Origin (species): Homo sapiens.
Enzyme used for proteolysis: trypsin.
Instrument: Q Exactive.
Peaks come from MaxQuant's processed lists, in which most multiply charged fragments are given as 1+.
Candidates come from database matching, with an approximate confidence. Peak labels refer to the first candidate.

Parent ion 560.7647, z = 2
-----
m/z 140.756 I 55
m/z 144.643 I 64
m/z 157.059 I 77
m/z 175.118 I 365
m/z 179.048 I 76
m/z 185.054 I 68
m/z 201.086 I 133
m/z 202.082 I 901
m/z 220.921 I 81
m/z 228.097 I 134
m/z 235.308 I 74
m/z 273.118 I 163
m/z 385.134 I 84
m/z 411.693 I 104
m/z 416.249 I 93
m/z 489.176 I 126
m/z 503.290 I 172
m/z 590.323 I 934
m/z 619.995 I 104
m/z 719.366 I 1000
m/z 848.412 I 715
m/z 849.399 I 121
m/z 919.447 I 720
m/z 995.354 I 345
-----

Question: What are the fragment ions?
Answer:
175.118: y1
185.054: b2-NH3
201.086: internal AE
202.082: b2
273.118: b3
385.134: b4-NH3
503.290: y4
590.323: y5
719.366: y6
848.412: y7
919.447: y8

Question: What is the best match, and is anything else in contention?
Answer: SNAEESSLQR (confidence 99%)

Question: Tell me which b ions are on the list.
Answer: b2 and b3.

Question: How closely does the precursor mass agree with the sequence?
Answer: Using the theoretical m/z of 560.7651, one obtains an error of -0.7 ppm.